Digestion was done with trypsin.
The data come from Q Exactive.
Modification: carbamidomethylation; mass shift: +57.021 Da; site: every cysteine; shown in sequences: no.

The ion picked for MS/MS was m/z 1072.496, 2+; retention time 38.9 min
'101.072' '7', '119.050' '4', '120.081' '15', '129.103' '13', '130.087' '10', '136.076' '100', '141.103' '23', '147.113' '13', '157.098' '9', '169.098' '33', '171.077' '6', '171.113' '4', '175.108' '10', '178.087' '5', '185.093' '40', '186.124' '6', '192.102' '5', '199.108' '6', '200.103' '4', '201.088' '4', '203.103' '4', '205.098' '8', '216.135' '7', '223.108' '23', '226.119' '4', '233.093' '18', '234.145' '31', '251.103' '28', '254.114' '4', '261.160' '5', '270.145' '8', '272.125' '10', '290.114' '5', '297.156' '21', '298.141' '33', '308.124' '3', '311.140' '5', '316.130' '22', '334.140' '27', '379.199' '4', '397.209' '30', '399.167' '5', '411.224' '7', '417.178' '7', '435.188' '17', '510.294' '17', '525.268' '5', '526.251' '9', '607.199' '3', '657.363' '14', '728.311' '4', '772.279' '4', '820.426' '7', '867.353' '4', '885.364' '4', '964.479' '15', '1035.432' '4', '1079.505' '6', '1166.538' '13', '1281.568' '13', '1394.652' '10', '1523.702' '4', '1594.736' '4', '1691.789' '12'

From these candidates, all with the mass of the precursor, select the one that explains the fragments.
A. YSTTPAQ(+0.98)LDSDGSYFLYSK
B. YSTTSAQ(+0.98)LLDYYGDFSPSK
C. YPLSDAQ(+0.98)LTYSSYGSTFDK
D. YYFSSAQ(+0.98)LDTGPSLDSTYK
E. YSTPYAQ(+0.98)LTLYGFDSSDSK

A (YSTTPAQ(+0.98)LDSDGSYFLYSK).

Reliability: almost certain
Peak assignments:
147.113,y1
234.145,y2
397.209,y3
510.294,y4
657.363,y5
820.426,y6
964.479,y8
1079.505,y9
1166.538,y10
1281.568,y11
1394.652,y12
1523.702,y13
1594.736,y14
1691.789,y15
251.103,b2
129.103,y1-H2O
130.087,y1-NH3
216.135,y2-H2O
379.199,y3-H2O
233.093,b2-H2O
334.140,b3-H2O
435.188,b4-H2O
223.108,a2
141.103,int. PA-CO
169.098,int. PA
171.113,int. TP-CO
175.108,int. TT-CO
185.093,int. TT-H2O
199.108,int. TP
201.088,int. AQ(+0.98)
203.103,int. TT
261.160,int. FL
270.145,int. TPA
290.114,int. GSY-H2O
298.141,int. PAQ(+0.98)
308.124,int. GSY
311.140,int. YF
411.224,int. PAQ(+0.98)L
526.251,int. PAQ(+0.98)LD
120.081,immonium F
136.076,immonium Y